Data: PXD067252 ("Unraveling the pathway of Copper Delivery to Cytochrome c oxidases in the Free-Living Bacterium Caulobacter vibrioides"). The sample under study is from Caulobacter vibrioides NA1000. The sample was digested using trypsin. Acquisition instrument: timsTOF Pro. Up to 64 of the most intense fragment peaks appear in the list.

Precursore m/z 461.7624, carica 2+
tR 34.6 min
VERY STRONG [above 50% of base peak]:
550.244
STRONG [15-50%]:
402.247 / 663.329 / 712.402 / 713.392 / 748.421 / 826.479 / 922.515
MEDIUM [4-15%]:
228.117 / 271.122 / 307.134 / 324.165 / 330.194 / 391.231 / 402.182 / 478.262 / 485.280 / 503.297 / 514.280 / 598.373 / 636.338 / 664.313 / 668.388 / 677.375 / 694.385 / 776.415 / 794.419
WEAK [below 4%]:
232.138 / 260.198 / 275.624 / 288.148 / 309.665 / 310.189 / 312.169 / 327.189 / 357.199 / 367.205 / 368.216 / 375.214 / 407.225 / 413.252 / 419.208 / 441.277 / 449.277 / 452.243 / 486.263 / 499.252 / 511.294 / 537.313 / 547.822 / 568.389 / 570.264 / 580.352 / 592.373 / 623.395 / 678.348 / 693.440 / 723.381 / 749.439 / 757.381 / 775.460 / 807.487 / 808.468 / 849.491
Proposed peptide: MRFDLLK
Chance of being right: 0.80
Runners-up: nothing close
What each peak is:
260.198,y2
288.148,b2
550.244,b4
275.624,b4²⁺
663.329,b5
776.415,b6
271.122,b2-NH3
407.225,a3
748.421,a6
922.515,parent